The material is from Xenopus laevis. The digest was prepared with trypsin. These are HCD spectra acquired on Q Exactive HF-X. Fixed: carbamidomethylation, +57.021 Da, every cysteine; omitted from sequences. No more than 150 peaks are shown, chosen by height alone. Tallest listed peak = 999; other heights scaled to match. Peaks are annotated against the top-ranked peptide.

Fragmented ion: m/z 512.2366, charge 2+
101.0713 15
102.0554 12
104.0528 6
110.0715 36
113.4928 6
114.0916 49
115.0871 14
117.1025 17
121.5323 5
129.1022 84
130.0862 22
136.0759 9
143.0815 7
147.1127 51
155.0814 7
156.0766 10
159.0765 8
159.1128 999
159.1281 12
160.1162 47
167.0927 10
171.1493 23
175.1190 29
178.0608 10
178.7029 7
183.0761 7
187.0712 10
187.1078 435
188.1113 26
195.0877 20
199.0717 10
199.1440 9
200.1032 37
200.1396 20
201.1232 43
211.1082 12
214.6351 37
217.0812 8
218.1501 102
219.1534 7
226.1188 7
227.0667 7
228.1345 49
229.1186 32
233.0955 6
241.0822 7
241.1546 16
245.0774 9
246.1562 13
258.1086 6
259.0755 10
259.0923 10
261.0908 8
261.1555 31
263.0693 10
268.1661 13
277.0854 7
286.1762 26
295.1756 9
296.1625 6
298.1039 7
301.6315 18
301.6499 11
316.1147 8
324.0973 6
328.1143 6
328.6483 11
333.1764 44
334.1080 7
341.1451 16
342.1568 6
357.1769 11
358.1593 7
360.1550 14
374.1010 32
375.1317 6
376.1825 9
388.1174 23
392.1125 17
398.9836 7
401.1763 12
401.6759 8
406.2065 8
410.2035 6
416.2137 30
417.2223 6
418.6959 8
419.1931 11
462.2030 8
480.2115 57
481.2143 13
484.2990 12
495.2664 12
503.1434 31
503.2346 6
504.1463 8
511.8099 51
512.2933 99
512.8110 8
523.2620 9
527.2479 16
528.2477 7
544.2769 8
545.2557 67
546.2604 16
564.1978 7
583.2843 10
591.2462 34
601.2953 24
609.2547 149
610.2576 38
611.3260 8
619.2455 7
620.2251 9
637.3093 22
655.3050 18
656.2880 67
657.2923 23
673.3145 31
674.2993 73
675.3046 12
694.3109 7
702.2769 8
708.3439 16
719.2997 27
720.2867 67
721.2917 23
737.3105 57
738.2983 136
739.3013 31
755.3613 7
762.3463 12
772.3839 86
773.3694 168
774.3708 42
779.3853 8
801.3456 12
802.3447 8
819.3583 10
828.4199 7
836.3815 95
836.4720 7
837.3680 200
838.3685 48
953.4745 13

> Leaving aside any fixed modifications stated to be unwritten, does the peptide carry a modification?
Yes, oxidation on M6.

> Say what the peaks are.
| m/z | ion |
|---|---|
| 159.1128 | a2 |
| 187.1078 | b2 |
| 837.3680 | y7 |
| 773.3694 | y7-64 |
| 609.2547 | y5 |
| 738.2983 | y6 |
| 218.1501 | y2 |
| 129.1022 | y1-18 |
| 674.2993 | y6-64 |
| 545.2557 | y5-64 |
| 720.2867 | y6-18 |
| 480.2115 | y4 |
| 147.1127 | y1 |
| 838.3685 | y7 M+1 |
| 160.1162 | a2 M+1 |
| 333.1764 | y3 |
| 201.1232 | y2-17 |
| 774.3708 | y7-64 M+1 |
| 610.2576 | y5 M+1 |
| 591.2462 | y5-18 |
| 374.1010 | int EM[+15.9949]D-18 |
| 229.1186 | int VE |
| 739.3013 | y6 M+1 |
| 416.2137 | y4-64 |
| 286.1762 | b3 |
| 188.1113 | b2 M+1 |
| 721.2917 | y6-18 M+1 |
| 171.1493 | int VV-28 |
| 130.0862 | y1-17 |
| 200.1396 | y2-18 |
| 392.1125 | int EM[+15.9949]D |
| 546.2604 | y5-64 M+1 |
| 268.1661 | b3-18 |
| 481.2143 | y4 M+1 |
| 102.0554 | E immonium |
| 211.1082 | int VE-18 |
| 675.3046 | y6-64 M+1 |
| 259.0755 | int EM[+15.9949]-18 |
| 819.3583 | y7-18 |
| 259.0923 | int EE |
| 263.0693 | int M[+15.9949]D |
| 187.0712 | int DA |
| 199.1440 | int VV |
| 159.0765 | int DA-28 |
| 462.2030 | y4-18 |
| 241.0822 | int EE-18 |
| 277.0854 | int EM[+15.9949] |
| 358.1593 | int VEE |
| 334.1080 | int M[+15.9949]DA |
| 219.1534 | y2 M+1 |
| 503.2346 | parent-18^2+ |
| 104.0528 | M immonium |

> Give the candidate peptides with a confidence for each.
SVVEEM[+15.9949]DAK
Confidence: firm

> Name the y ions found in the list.
y1, y2, y3, y4, y5, y6 and y7.

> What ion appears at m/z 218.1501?
m/z 218.1501 is labelled y2, which refers to the last 2 residues (AK), charge 1+.